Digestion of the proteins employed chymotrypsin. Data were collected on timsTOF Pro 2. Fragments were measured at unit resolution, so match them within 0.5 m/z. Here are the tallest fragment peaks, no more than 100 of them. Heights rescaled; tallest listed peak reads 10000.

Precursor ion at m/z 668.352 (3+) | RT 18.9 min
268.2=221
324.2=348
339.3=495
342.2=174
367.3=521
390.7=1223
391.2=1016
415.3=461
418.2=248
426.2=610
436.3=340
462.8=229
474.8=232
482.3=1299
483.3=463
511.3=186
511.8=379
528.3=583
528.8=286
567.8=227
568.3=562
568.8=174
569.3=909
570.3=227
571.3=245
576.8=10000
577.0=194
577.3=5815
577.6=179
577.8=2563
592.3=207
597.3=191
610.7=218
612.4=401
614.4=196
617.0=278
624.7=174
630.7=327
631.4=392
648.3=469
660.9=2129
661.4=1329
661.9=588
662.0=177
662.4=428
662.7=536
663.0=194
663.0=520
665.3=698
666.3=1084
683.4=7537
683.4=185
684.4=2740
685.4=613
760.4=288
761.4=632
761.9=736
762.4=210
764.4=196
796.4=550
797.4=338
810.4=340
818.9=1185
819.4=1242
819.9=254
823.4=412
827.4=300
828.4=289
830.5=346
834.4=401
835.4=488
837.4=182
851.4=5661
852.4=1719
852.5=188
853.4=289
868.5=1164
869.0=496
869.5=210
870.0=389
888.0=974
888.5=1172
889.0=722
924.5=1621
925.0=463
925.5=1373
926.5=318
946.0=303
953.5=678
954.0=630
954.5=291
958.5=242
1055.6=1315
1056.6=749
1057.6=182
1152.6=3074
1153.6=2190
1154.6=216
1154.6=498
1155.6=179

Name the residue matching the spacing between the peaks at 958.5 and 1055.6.
A difference of 97.1 is observed; it matches proline (P), residue mass 97.1.

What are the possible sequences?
{"PGLVDSNPAPPESQEKKPL": "near certain"}

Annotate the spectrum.
- 614.4: y(5)
- 958.5: y(8)
- 1055.6: y(9)
- 528.3: y(9)^2
- 1152.6: y(10)
- 576.8: y(10)^2
- 612.4: y(11)^2
- 660.9: y(12)^2
- 761.4: y(14)^2
- 818.9: y(15)^2
- 868.5: y(16)^2
- 925.0: y(17)^2
- 953.5: y(18)^2
- 268.2: b(3)
- 367.3: b(4)
- 482.3: b(5)
- 569.3: b(6)
- 683.4: b(7)
- 390.7: b(8)^2
- 851.4: b(9)
- 426.2: b(9)^2
- 474.8: b(10)^2
- 631.4: b(13)^2
- 888.0: b(17)^2
- 665.3: b(7)-H2O
- 666.3: b(7)-NH3
- 483.3: b(5) iso1
- 570.3: b(6) iso1
- 852.4: b(9) iso1
- 1056.6: y(9) iso1
- 1153.6: y(10) iso1